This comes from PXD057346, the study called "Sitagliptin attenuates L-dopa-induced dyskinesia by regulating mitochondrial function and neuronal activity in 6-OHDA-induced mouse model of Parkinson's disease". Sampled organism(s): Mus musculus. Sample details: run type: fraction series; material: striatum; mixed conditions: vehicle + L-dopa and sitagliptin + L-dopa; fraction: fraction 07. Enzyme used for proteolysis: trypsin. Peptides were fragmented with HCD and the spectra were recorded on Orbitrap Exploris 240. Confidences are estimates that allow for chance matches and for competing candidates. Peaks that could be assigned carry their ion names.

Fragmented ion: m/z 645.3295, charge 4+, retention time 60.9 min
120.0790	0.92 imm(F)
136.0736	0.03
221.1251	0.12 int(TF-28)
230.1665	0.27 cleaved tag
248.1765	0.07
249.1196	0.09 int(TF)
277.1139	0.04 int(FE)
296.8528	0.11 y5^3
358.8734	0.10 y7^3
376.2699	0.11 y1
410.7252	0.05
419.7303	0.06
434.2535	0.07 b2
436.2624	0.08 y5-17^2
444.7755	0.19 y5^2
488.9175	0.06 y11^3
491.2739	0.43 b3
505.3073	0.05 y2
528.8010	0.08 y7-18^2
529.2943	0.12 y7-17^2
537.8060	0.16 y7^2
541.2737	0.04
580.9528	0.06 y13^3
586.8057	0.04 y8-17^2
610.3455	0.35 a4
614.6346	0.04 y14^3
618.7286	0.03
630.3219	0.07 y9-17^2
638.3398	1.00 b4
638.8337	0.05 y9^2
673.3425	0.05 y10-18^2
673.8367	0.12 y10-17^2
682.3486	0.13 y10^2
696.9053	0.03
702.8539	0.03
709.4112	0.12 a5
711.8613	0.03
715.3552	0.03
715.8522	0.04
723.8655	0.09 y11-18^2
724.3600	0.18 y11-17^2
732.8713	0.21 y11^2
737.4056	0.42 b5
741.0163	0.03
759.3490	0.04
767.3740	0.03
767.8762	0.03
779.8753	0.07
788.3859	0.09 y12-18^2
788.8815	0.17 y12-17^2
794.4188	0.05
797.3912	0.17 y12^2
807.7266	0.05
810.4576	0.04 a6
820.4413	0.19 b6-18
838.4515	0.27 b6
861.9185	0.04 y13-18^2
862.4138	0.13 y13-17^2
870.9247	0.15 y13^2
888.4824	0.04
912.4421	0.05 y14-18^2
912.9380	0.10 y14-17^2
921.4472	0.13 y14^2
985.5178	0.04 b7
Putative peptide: (tmt)-GFGFVTFETSSDADRAREK(tmt) - 0.99
Modifications: a TMT 6/10/11-plex tag on the N-terminus and a TMT 6/10/11-plex tag on K19; Theoretical neutral mass: 2577.3229 Da; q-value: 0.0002; Protein: RNA binding protein fox-1 homolog 3 (Rbfox3, Q8BIF2); Residues: 139-157; Species: Mus musculus; Neutral mass: 2577.289 Da; Residues the ladder does not order: G1-F2, S11-D12, A13-D14, R15-R17